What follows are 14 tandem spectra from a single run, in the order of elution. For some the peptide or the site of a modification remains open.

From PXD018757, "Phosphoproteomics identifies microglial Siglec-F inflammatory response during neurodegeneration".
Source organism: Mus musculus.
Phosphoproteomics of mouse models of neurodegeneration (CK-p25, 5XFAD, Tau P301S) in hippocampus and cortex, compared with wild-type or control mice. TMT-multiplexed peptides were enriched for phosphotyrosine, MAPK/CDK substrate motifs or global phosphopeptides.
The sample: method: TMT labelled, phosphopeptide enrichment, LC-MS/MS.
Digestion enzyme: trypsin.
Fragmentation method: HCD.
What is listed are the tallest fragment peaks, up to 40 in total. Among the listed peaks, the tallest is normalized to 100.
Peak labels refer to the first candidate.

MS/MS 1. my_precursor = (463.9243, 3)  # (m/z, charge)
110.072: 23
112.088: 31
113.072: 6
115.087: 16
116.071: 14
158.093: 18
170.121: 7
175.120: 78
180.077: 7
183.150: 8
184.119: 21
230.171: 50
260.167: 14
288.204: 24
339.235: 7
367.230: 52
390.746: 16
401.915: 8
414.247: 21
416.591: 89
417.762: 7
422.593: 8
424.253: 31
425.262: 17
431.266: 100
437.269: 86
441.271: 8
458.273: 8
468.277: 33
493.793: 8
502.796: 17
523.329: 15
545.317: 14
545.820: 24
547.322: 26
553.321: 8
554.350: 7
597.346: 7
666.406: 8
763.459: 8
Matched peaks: y1 +R = 175.120, y2 +L = 288.204, b1 +(+229.16)-H = 367.230, b1(2+) = 184.119, b2 +T = 468.277, b5(2+) +PLR = 417.762, y1-NH3 = 158.093, y4-H3PO4 = 458.273, b3-H2O = 547.322, b7-H3PO4(2+) = 502.796, a1 = 339.235, precursor-H3PO4(3+) = 431.266, imm(H) = 110.072, imm(R-NH3) = 112.088, tag ion = 230.171
Best candidate: (+229.16)-HTPLRTS(+79.97)LR (confidence 80%); alternatively (+229.16)-HTPLRT(+79.97)SLR (confidence 15%)

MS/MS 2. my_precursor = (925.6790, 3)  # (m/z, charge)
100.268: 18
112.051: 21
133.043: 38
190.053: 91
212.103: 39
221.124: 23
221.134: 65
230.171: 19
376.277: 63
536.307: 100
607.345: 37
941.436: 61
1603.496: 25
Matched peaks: y1 +K(+229.16) = 376.277, y2 +C(+57.02) = 536.307, y3 +A = 607.345, y6 +SSC(+57.02) = 941.436, b1 +(+42.01)-M(+15.99) = 190.053, internal PN = 212.103, imm(C(cam)) = 133.043, tag ion = 230.171
Best candidate: (+42.01)-M(+15.99)DPNC(+57.02)SC(+57.02)STGGSC(+57.02)TC(+57.02)TSSC(+57.02)AC(+57.02)K(+229.16) (confidence 60%)

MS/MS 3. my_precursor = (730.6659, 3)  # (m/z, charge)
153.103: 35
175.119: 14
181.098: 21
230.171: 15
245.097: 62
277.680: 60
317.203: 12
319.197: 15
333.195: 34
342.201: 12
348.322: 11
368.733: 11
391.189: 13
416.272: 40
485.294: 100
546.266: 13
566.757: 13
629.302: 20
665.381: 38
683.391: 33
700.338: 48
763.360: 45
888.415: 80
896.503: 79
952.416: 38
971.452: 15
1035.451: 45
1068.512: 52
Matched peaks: y1 +R = 175.119, y4 +QNE = 546.266, y8 = 952.416, b1 +(+229.16)-S = 317.203, b2 +V = 416.272, y5-CH4SO = 629.302, y6-CH4SO = 700.338, y9-CH4SO = 1035.451, y16-H3PO4(2+) = 888.415, b3-H3PO4 = 485.294, b5-H3PO4 = 683.391, b5-H2O = 763.360, b7-H3PO4 = 896.503, internal PM(+15.99) = 245.097, tag ion = 230.171
Best candidate: (+229.16)-SVS(+79.97)PTVNPM(+15.99)STAM(+15.99)QNER (confidence 99%)
Backbone bonds with an ion: 5 of 16; Residues whose order the peaks leave open: S3-M9, S10-M13, Q14-E16

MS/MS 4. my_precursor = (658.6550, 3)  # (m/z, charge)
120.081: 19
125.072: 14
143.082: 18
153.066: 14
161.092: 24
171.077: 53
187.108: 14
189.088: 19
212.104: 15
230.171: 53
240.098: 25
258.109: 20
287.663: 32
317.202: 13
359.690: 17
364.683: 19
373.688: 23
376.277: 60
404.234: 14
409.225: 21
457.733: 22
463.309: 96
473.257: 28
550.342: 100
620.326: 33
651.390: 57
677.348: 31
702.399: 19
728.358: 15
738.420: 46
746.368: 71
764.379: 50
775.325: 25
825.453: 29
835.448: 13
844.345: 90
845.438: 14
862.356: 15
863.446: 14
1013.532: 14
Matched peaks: y1 +K(+229.16) = 376.277, y2 +S = 463.309, y3 +S = 550.342, y4 +T = 651.390, y5 +S = 738.420, y6 +S = 825.453, y8 +ST = 1013.532, b1 +(+229.16)-S = 317.202, b2 +S = 404.234, b5 +S(+79.97)FG = 775.325, b6 +S = 862.356, b3-H3PO4 = 473.257, b4-H3PO4 = 620.326, b5-H3PO4 = 677.348, b6-H3PO4 = 764.379, b6-H2O = 844.345, b7-H3PO4 = 863.446, internal ST-CO = 161.092, internal ST-H2O = 171.077, internal SV = 187.108, internal ST = 189.088, imm(F) = 120.081, tag ion = 230.171
Best candidate: (+229.16)-SSS(+79.97)FGSVSTSSTSSK(+229.16) (confidence 95%)
Backbone bonds with an ion: 11 of 14; Residues whose order the peaks leave open: S3-G5, S8-T9

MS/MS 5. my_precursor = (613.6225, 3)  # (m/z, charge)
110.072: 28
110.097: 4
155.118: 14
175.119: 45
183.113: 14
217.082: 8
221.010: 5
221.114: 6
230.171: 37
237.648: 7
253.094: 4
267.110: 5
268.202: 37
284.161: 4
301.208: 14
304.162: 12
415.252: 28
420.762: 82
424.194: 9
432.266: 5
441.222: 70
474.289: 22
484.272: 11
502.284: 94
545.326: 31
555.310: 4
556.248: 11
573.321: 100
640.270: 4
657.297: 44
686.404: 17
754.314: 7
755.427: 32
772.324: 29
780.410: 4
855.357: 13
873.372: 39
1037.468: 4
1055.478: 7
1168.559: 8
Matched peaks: y1 +R = 175.119, y2 +E = 304.162, y3 +H = 441.222, y3(2+) = 221.114, y4 +D = 556.248, y5 +T = 657.297, y6 +D = 772.324, y7 +T = 873.372, b1 +(+229.16)-A = 301.208, b2 +N = 415.252, b3 +S = 502.284, b4 +A = 573.321, b5 +L = 686.404, y3-NH3 = 424.194, y5-NH3 = 640.270, y6-H2O = 754.314, y7-H2O = 855.357, y9-H3PO4 = 1055.478, y10-H3PO4 = 1168.559, b3-H2O = 484.272, b4-H2O = 555.310, b6-H3PO4 = 755.427, a3 = 474.289, a4 = 545.326, internal TD = 217.082, internal DH = 253.094, internal HE = 267.110, imm(H) = 110.072, tag ion = 230.171
Best candidate: (+229.16)-ANSALS(+79.97)LTDTDHER (confidence 95%)
Backbone bonds with an ion: 12 of 13; Residues whose order the peaks leave open: S6-L7

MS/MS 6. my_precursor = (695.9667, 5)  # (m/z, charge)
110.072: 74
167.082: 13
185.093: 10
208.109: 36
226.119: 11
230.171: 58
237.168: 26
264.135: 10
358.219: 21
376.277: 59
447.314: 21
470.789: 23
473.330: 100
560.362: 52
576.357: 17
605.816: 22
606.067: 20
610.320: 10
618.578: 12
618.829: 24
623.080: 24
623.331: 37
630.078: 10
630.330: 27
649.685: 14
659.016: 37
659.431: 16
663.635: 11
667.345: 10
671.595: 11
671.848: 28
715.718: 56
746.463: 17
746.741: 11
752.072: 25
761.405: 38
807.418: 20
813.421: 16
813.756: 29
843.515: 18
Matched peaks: y1 +K(+229.16) = 376.277, y2 +P = 473.330, y2(2+) = 237.168, y3 +S = 560.362, y4 +V = 659.431, y5 +S = 746.463, y6 +P = 843.515, y7(2+) +P = 470.789, b4(2+) = 358.219, b12(3+) = 659.016, b14(3+) +IG = 715.718, b15(3+) +H = 761.405, internal PS-H2O = 167.082, internal PS = 185.093, imm(H) = 110.072, tag ion = 230.171
Best candidate: (+229.16)-TLRDHQEESYK(+229.16)EIGHSS(+79.97)PPSVSPK(+229.16) (confidence 40%); alternatively (+229.16)-TLRDHQEES(+79.97)YK(+229.16)EIGHSSPPSVSPK(+229.16) (confidence 20%); alternatively (+229.16)-TLRDHQEESYK(+229.16)EIGHS(+79.97)SPPSVSPK(+229.16) (confidence 15%); alternatively (+229.16)-TLRDHQEESY(+79.97)K(+229.16)EIGHSSPPSVSPK(+229.16) (confidence 10%)

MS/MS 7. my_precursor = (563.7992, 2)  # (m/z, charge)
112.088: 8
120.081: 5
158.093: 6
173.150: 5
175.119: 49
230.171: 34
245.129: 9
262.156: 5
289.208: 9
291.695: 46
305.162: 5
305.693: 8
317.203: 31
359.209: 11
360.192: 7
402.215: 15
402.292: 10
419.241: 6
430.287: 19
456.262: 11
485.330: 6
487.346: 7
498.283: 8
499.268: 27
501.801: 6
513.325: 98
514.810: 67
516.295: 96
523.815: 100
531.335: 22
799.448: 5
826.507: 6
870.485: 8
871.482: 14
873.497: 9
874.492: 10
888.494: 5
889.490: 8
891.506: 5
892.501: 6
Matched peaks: y1 +R = 175.119, y3 +PF = 419.241, y4 +P = 516.295, b1 +(+229.16)-S = 317.203, b2 +L = 430.287, y1-NH3 = 158.093, y2-NH3 = 305.162, y3-NH3 = 402.215, y4-H2O = 498.283, y4-NH3 = 499.268, b3-H3PO4 = 513.325, a1 = 289.208, a2 = 402.292, precursor-H3PO4(2+) = 514.810, internal PF = 245.129, imm(R-NH3) = 112.088, imm(F) = 120.081, tag ion = 230.171
Best candidate: (+229.16)-SLT(+79.97)PPFR (confidence 99%)
Backbone bonds with an ion: 5 of 6; Residues whose order the peaks leave open: P5-F6

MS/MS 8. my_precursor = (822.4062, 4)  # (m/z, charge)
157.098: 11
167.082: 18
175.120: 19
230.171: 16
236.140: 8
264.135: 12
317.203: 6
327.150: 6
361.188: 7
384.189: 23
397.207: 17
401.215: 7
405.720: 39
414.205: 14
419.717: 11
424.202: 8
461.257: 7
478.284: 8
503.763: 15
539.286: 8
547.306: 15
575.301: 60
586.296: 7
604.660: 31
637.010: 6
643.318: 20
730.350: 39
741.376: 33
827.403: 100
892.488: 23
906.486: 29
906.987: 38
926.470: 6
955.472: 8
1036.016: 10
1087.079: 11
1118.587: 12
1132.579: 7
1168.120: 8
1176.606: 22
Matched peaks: y1 +R = 175.120, y3 +PE = 401.215, y6 +GGA = 586.296, y7 +G = 643.318, y8 +S = 730.350, y9 +P = 827.403, y9(2+) = 414.205, y10 +V = 926.470, b1 +(+229.16)-S = 317.203, b3 +SG = 461.257, b4 +N = 575.301, b17(2+) = 955.472, y3-NH3 = 384.189, b6-H3PO4 = 741.376, b17-H3PO4(2+) = 906.486, a4 = 547.306, tag ion = 230.171, b17-H3PO4(2+)+i = 906.987
Best candidate: (+229.16)-SSGNPS(+79.97)PPALGEGPRPVPPPC(+57.02)VPSGGGAPER (confidence 90%)
Backbone bonds with an ion: 11 of 30; Residues whose order the peaks leave open: S2-G3, P5-V17, P18-C21, G26-A28, P29-E30

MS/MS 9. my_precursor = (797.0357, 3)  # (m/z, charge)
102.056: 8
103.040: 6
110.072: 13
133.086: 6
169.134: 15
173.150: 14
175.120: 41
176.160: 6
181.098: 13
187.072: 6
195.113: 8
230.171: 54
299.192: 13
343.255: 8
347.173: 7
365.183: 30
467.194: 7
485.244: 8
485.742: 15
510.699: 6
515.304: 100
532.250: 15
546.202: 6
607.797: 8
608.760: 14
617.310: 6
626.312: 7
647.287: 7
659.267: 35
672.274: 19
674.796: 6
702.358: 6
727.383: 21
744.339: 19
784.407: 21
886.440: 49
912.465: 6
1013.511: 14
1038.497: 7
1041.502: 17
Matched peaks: y1 +R = 175.120, y3 +GD = 347.173, y6 +GAG = 532.250, y8 +GL = 702.358, y10 +PS = 886.440, y14(2+) = 674.796, b1 +(+229.16)-L = 343.255, b3 +GD = 515.304, b5 +PD = 727.383, b6 +G = 784.407, b8 +AG = 912.465, b9 +E = 1041.502, y11-H3PO4(2+) = 485.244, a9 = 1013.511, internal GE = 187.072, internal PP = 195.113, imm(E) = 102.056, tag ion = 230.171
Best candidate: (+229.16)-LGDPDGAGEPPST(+79.97)PSGLGAGGDR (confidence 90%); alternatively (+229.16)-LGDPDGAGEPPS(+79.97)TPSGLGAGGDR (confidence 10%)
Backbone bonds with an ion: 11 of 22; Residues whose order the peaks leave open: G2-D3, P4-D5, A7-G8, P10-T13, P14-S15, G16-L17, G18-G20, G21-D22

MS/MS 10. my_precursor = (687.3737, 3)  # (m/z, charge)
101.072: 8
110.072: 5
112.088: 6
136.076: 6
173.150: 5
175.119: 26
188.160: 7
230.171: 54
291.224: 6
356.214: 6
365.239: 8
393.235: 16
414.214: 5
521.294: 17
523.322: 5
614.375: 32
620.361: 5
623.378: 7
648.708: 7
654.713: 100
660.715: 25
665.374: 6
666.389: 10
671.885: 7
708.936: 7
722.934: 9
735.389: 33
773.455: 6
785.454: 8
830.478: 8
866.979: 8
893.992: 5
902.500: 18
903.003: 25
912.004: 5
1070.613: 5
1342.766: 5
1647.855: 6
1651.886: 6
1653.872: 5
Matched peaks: y1 +R = 175.119, y7(2+) = 523.322, b1 +(+229.16)-Y = 393.235, b2 +Q = 521.294, b3 +V = 620.361, b4 +D = 735.389, y9-H3PO4(2+) = 614.375, y10-H3PO4 = 1342.766, y10-H3PO4(2+) = 671.885, y12-H3PO4(2+) = 785.454, b8-H3PO4(2+) = 666.389, b9-H3PO4(2+) = 722.934, b10-H3PO4(2+) = 773.455, b11-H3PO4(2+) = 830.478, a1 = 365.239, precursor-H3PO4(3+) = 654.713, imm(Q) = 101.072, imm(R-NH3) = 112.088, imm(Y) = 136.076, tag ion = 230.171
Best candidate: (+229.16)-YQVDLS(+79.97)K(+229.16)GLTNQR (confidence 99%)
Backbone bonds with an ion: 6 of 12; Residues whose order the peaks leave open: L5-S6, K7-Q12

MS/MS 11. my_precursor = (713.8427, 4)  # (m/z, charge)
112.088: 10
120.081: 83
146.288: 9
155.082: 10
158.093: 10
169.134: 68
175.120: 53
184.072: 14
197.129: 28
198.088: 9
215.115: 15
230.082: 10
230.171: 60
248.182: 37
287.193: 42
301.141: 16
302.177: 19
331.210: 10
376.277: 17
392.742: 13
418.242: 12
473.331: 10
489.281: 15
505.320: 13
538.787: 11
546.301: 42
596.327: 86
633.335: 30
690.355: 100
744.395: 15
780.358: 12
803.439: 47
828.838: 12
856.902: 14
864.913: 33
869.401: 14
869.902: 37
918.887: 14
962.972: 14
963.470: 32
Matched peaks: y1 +R = 175.120, y3 +VG = 331.210, y4 +S = 418.242, y5 +A = 489.281, y6 +G = 546.301, y7 +S = 633.335, y8 +G = 690.355, y9 +L = 803.439, b1 +(+229.16)-G = 287.193, b4 +PPD = 596.327, y1-NH3 = 158.093, y2-NH3 = 215.115, y19-H3PO4(2+) = 962.972, b14-NH3(2+) = 918.887, internal PV-CO = 169.134, internal PV = 197.129, imm(R-NH3) = 112.088, imm(F) = 120.081, tag ion = 230.171, y19-H3PO4(2+)+i = 963.470
Best candidate: (+229.16)-GPPDFSSDEEREPT(+79.97)PVLGSGASVGR (confidence 35%); alternatively (+229.16)-GPPDFSS(+79.97)DEEREPTPVLGSGASVGR (confidence 30%); alternatively (+229.16)-GPPDFS(+79.97)SDEEREPTPVLGSGASVGR (confidence 25%)

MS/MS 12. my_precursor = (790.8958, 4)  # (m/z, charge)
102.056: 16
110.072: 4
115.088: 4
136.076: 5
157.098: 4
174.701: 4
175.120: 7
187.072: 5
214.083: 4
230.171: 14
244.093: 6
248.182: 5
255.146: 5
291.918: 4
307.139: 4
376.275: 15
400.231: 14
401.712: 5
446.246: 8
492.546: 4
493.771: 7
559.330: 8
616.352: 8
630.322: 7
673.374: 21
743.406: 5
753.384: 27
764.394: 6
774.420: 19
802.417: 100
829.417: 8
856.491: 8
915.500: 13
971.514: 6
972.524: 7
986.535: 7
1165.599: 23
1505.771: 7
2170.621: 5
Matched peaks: y1 +R = 175.120, y3 +QP = 400.231, y5 +TE = 630.322, y6 +I = 743.406, y7 +I = 856.491, y8 +D = 971.514, y10 +GH = 1165.599, y14 = 1505.771, y14(2+) = 753.384, b2 +(+229.16)-SE = 446.246, b3 +I = 559.330, b4 +G = 616.352, b5 +G = 673.374, b6 +E = 802.417, b7 +L = 915.500, b8 +A = 986.535, y2-NH3 = 255.146, a6 = 774.420, internal GV = 157.098, internal GE = 187.072, internal GGE = 244.093, imm(E) = 102.056, imm(H) = 110.072, tag ion = 230.171, y8+i = 972.524
Best candidate: (+229.16)-SEIGGELAASSGVST(+79.97)PGSVGHDIITEQPR (confidence 45%); alternatively (+229.16)-SEIGGELAAS(+79.97)SGVSTPGSVGHDIITEQPR (confidence 20%); alternatively (+229.16)-SEIGGELAASS(+79.97)GVSTPGSVGHDIITEQPR (confidence 15%); alternatively (+229.16)-SEIGGELAASSGVS(+79.97)TPGSVGHDIITEQPR (confidence 15%)

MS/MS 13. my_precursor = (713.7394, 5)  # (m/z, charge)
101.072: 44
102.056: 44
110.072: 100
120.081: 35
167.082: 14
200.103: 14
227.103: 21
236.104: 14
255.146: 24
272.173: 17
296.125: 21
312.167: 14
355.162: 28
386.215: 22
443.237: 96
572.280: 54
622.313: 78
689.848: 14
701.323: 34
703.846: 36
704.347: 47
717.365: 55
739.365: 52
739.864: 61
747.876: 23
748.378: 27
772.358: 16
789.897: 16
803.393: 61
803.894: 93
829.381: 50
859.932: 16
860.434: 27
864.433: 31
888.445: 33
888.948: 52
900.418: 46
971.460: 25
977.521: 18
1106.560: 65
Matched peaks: y2 +PR = 272.173, y4 +GG = 386.215, y5 +G = 443.237, y6 +E = 572.280, y7 +E = 701.323, y8 +A = 772.358, y9 +G = 829.381, y10 +A = 900.418, y11 +A = 971.460, b5 = 717.365, b6 +F = 864.433, b7 +I = 977.521, b8 +E = 1106.560, b9(2+) +H = 622.313, b10(2+) +Y = 703.846, b11(2+) +A = 739.365, b12(2+) +Q = 803.393, b13(2+) +L = 859.932, b14(2+) +G = 888.445, y2-NH3 = 255.146, y3-NH3 = 312.167, internal AQ = 200.103, internal PE = 227.103, internal PEQ = 355.162, imm(Q) = 101.072, imm(E) = 102.056, imm(H) = 110.072, imm(F) = 120.081, b10(2+)+i = 704.347, b11(2+)+i = 739.864, b12(2+)+i = 803.894, b13(2+)+i = 860.434, b14(2+)+i = 888.948
Best candidate: (+229.16)-DSLGDFIEHYAQLGPSS(+79.97)PEQLAAGAEEGGGPR (confidence 80%); alternatively (+229.16)-DSLGDFIEHYAQLGPS(+79.97)SPEQLAAGAEEGGGPR (confidence 20%)

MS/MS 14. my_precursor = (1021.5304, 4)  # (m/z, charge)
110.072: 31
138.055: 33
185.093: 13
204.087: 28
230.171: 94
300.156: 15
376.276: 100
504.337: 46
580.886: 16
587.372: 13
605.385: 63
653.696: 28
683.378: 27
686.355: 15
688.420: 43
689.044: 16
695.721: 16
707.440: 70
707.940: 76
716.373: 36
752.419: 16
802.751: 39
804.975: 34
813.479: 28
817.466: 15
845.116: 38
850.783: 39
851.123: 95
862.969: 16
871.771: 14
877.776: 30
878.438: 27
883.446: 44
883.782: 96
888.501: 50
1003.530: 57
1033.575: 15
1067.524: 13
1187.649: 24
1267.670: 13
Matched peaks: y1 +K(+229.16) = 376.276, y2 +Q = 504.337, y3 +T = 605.385, y4 +M(+15.99) = 752.419, y7 +DAE = 1067.524, b4(2+) = 580.886, b18(3+) = 883.446, y3-H2O = 587.372, y4-CH4SO = 688.420, y5-CH4SO = 817.466, y6-CH4SO = 888.501, y7-CH4SO = 1003.530, y9-CH4SO = 1187.649, b7-H3PO4(2+) = 707.440, b9-H3PO4(2+) = 813.479, internal DLA = 300.156, imm(H) = 110.072, tag ion = 230.171, b7-H3PO4(2+)+i = 707.940, b18(3+)+i = 883.782
Best candidate: (+229.16)-K(+229.16)K(+229.16)SEPSS(+79.97)PDHGSSAIEQDLAALDAEM(+15.99)TQK(+229.16) (confidence 80%); alternatively (+229.16)-K(+229.16)K(+229.16)SEPS(+79.97)SPDHGSSAIEQDLAALDAEM(+15.99)TQK(+229.16) (confidence 10%)